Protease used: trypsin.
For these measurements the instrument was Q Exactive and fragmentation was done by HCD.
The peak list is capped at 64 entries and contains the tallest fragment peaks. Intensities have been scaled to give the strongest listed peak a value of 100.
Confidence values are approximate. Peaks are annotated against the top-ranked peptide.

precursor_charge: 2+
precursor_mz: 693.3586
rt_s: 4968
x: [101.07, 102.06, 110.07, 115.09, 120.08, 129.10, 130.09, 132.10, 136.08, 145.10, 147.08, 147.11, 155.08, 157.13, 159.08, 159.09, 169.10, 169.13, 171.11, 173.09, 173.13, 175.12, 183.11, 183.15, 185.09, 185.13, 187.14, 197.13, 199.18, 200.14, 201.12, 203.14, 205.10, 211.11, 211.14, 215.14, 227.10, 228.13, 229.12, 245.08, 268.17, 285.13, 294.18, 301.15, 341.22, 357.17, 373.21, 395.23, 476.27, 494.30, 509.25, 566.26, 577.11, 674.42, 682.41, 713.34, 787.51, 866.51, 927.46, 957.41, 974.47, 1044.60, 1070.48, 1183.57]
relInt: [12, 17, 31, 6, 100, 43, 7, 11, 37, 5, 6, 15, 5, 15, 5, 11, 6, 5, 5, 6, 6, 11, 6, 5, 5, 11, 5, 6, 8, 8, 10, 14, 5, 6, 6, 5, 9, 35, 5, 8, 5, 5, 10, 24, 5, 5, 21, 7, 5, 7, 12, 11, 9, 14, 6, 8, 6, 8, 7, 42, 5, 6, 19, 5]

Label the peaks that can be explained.
y1 +I = 132.10 | y2 +A = 203.14 | b5 = 509.25 | b6 +G = 566.26 | b7 +F = 713.34 | b7²⁺ = 357.17 | b9 +ED = 957.41 | b10 +I = 1070.48 | b11 +L = 1183.57 | y2-H2O = 185.13 | imm. E = 102.06 | imm. H = 110.07 | imm. F = 120.08

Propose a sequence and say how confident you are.
1. HSGNIGFEDILAI - 0.99

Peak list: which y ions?
y1 and y2.

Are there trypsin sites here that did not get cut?
Missed cleavages: none.